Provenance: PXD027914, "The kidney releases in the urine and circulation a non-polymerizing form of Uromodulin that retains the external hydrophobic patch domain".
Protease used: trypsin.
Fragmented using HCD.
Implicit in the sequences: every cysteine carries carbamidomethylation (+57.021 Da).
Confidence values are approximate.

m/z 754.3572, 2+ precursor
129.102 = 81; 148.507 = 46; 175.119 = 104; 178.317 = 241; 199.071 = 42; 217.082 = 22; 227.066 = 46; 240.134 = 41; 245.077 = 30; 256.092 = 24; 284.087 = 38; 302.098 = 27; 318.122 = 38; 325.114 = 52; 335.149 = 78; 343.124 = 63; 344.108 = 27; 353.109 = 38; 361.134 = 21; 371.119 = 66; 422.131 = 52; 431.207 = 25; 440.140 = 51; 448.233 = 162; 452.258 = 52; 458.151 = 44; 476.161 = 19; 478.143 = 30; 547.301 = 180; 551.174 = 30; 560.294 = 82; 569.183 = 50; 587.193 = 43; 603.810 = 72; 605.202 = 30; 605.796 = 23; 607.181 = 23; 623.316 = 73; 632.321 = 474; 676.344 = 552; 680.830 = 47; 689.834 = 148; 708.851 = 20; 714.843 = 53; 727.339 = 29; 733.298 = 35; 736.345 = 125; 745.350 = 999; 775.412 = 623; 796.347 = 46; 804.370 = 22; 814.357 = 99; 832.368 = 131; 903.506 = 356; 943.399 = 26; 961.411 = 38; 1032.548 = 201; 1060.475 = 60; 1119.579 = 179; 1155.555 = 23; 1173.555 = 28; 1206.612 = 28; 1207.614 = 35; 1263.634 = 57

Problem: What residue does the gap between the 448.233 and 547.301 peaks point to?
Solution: It works out to 99.068, which fits valine (V) (residue mass 99.068).

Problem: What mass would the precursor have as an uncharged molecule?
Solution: 1506.700 Da [(m/z − 1.00728) × 2].

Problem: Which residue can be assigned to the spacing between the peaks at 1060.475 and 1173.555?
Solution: Delta = 113.080; match: leucine or isoleucine (L/I) (residue mass 113.084).

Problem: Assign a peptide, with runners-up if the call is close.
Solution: EDGSSEKVEVLCR (secure)

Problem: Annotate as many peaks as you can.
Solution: [(745.35, "p-18^2"), (775.41, "y6"), (676.34, "y5"), (632.32, "y11^2"), (903.51, "y7"), (1032.55, "y8"), (547.30, "y4"), (1119.58, "y9"), (448.23, "y3"), (689.83, "y12^2"), (832.37, "b8"), (175.12, "y1"), (814.36, "b8-18"), (560.29, "y9^2"), (335.15, "y2"), (623.32, "y11-18^2"), (603.81, "y10^2"), (371.12, "b4-18"), (1060.48, "b10"), (1263.63, "y11"), (452.26, "y7^2"), (680.83, "y12-18^2"), (227.07, "b2-18"), (458.15, "b5-18"), (587.19, "b6-18"), (284.09, "b3-18"), (318.12, "y2-17"), (961.41, "b9"), (1207.61, "y10 iso1"), (733.30, "b7"), (605.20, "b6"), (245.08, "b2"), (1206.61, "y10"), (1173.56, "b11"), (302.10, "b3"), (943.40, "b9-18"), (431.21, "y3-17"), (1155.56, "b11-18"), (804.37, "a8"), (217.08, "a2"), (361.13, "int GSSE"), (476.16, "b5")]

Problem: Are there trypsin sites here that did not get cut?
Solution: Yes: after K7 (1 in all).

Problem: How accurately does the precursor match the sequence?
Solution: Compared with the calculated m/z (754.3565), the error amounts to +0.9 ppm.

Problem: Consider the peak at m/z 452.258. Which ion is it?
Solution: m/z: 452.258 | Ion: y7^2 | Description: the last 7 residues (KVEVLCR), charge 2+